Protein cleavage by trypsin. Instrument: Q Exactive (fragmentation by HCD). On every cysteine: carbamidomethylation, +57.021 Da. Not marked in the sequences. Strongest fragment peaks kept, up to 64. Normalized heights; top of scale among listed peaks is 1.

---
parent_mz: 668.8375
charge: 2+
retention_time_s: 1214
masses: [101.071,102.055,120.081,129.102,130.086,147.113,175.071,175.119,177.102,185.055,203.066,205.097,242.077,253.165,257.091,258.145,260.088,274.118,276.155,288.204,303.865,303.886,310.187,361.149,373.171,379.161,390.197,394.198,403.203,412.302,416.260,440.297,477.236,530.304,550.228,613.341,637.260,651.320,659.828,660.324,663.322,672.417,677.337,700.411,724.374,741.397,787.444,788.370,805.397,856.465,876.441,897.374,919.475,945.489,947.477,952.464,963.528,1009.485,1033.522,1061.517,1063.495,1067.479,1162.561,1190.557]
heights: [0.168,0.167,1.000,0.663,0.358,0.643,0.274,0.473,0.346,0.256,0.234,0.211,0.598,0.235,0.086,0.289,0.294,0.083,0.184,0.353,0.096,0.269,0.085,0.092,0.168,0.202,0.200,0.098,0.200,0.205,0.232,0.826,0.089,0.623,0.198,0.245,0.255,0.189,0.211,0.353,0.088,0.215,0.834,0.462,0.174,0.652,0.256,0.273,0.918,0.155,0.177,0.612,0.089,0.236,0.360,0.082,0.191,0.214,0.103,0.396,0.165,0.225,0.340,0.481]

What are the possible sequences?
LRGLPYSCNEK
Chance of being right: 99%
Alternatives: none in contention

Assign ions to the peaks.
147.113 (y1); 276.155 (y2); 390.197 (y3); 550.228 (y4); 637.260 (y5); 897.374 (y7); 1067.479 (y9); 440.297 (b4); 700.411 (b6); 787.444 (b7); 947.477 (b8); 1061.517 (b9); 1190.557 (b10); 129.102 (y1-H2O); 130.086 (y1-NH3); 258.145 (y2-H2O); 373.171 (y3-NH3); 253.165 (b2-NH3); 310.187 (b3-NH3); 412.302 (a4); 672.417 (a6); 919.475 (a8); 1033.522 (a9); 1162.561 (a10); 659.828 (p-H2O²⁺); 660.324 (p-NH3²⁺); 102.055 (imm E)